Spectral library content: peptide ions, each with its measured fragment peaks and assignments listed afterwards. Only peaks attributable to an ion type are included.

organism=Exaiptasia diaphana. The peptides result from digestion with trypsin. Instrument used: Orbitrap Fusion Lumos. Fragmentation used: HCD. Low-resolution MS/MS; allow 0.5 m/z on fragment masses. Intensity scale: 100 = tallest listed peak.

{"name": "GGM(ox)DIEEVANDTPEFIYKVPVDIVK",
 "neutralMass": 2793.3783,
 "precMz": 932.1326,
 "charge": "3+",
 "mzs": [670.49, 774.24, 377.14, 974.80, 824.70, 1060.67, 462.28, 769.53, 147.09, 359.25, 939.30, 490.23, 129.10, 897.70, 770.41, 262.16, 1173.70, 1546.85, 1547.95, 474.29, 120.06, 378.17, 244.04, 246.19, 573.31],
 "intensities": [100, 79, 72, 69, 58, 53, 44, 40, 37, 37, 30, 29, 29, 28, 25, 25, 24, 24, 23, 23, 23, 22, 22, 21, 20],
 "label": ["y(6)", "y(13)²⁺", "b(4)", "y(17)²⁺", "y(14)²⁺", "y(9)", "a(5)", "y(7)", "y(1)", "y(3)", "y(16)²⁺", "b(5)", "y(1)-H2O", "y(8)", "y(7) isotope", "b(3)", "y(10)", "y(13)", "y(13) isotope", "y(4)", "Imm-F", "b(4) isotope", "b(3)-H2O", "y(2)", "y(5)"]}
Probability correct: 0.99

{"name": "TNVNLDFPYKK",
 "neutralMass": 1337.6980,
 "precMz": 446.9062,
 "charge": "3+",
 "mzs": [120.17, 129.15, 535.40, 147.14, 136.07, 216.16, 429.34, 438.35, 275.25, 797.49, 682.44, 199.16, 315.23, 401.29],
 "intensities": [100, 50, 24, 21, 20, 20, 14, 14, 12, 11, 11, 11, 9, 8],
 "label": ["Imm-F", "y(1)-H2O", "y(4)", "y(1)", "Imm-Y", "b(2)", "b(4)", "y(3)", "y(2)", "y(6)", "y(5)", "b(2)-NH3", "b(3)", "a(4)"]}
Probability correct: 0.99

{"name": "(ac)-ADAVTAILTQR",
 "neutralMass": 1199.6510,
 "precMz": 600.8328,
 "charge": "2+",
 "mzs": [802.53, 300.15, 803.51, 701.46, 517.33, 630.49, 229.12, 482.26, 272.17, 399.30, 901.54, 404.26, 553.35, 201.14, 500.24, 175.12, 371.19, 702.44, 631.48, 518.31],
 "intensities": [100, 77, 40, 32, 31, 30, 29, 27, 26, 25, 24, 22, 21, 19, 17, 16, 14, 14, 13, 11],
 "label": ["y(7)", "b(3)", "y(7) isotope", "y(6)", "y(4)", "y(5)", "b(2)", "b(5)-H2O", "a(3)", "b(4)", "y(8)", "y(3)", "b(6)-H2O", "a(2)", "b(5)", "y(1)", "a(4)", "y(6) isotope", "y(5) isotope", "y(4) isotope"]}
Probability correct: 0.99

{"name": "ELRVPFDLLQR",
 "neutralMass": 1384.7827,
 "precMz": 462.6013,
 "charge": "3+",
 "mzs": [480.39, 416.29, 644.42, 529.40, 303.21, 175.21, 857.50, 839.48, 498.39, 645.42, 858.52, 399.34, 530.40, 286.23, 120.09, 417.32, 840.47, 298.25, 791.48, 572.59, 724.47, 499.37, 215.21, 289.35],
 "intensities": [100, 71, 68, 54, 46, 39, 38, 33, 31, 28, 20, 20, 19, 18, 18, 18, 15, 14, 14, 14, 13, 10, 8, 8],
 "label": ["b(4)-H2O", "y(3)", "y(5)", "y(4)", "y(2)", "y(1)", "b(7)", "b(7)-H2O", "b(4)", "y(5) isotope", "b(7) isotope", "b(3)", "y(4) isotope", "y(2)-NH3", "Imm-F", "y(3) isotope", "b(7)-H2O isotope", "b(5)²⁺", "y(6)", "y(9)²⁺", "b(6)-H2O", "b(4) isotope", "a(2)", "b(5)-H2O²⁺"]}
Probability correct: 0.99

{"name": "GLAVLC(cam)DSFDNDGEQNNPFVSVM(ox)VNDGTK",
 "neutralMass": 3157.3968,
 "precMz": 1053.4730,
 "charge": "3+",
 "mzs": [966.54, 242.27, 967.52, 1065.64, 341.38, 1309.71, 780.44, 171.24, 120.22, 534.34, 313.34, 633.40, 1066.60, 1310.70, 305.30, 143.24, 879.46, 816.52, 781.44, 655.51, 454.33],
 "intensities": [100, 95, 58, 57, 50, 48, 45, 44, 41, 40, 39, 38, 36, 34, 34, 33, 31, 30, 28, 28, 24],
 "label": ["y(9)", "b(3)", "y(9) isotope", "y(10)", "b(4)", "y(12)", "y(7)", "b(2)", "Imm-F", "y(5)", "a(4)", "y(6)", "y(10) isotope", "y(12) isotope", "y(3)", "a(2)", "y(8)", "b(8)", "y(7) isotope", "y(12)²⁺", "b(5)"]}
Probability correct: 0.99